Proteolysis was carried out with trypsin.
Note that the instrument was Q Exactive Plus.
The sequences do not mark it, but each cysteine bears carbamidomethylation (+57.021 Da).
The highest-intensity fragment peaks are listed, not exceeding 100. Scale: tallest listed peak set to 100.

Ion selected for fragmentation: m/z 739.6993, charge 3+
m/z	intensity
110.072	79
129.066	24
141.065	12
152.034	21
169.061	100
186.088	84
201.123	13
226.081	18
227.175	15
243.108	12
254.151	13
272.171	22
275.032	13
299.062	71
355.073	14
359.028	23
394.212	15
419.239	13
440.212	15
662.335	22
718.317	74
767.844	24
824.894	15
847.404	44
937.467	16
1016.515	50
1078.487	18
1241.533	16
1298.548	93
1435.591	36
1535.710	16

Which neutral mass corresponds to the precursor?
Neutral mass: 2216.076 Da; formula: (m/z − 1.00728) × 3.

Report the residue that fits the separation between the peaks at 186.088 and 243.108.
The gap comes to 57.020. The residue that fits is glycine (G), residue mass 57.021.

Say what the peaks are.
110.072 H immonium, 129.066 int AG, 169.061 b2-17, 186.088 b2, 226.081 b3-17, 227.175 int LL, 243.108 b3, 272.171 y2, 419.239 y3, 440.212 b5-17, 662.335 y5, 718.317 y12^2, 767.844 y13^2, 847.404 y7, 937.467 y16^2, 1016.515 y18^2, 1078.487 y9, 1241.533 y10, 1298.548 y11, 1435.591 y12

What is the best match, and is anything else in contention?
GQGTLLLVHGYCAGQNEFPR (99%)

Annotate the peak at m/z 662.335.
Assignment for m/z 662.335: y5, i.e. the last 5 residues (NEFPR), charge 1+.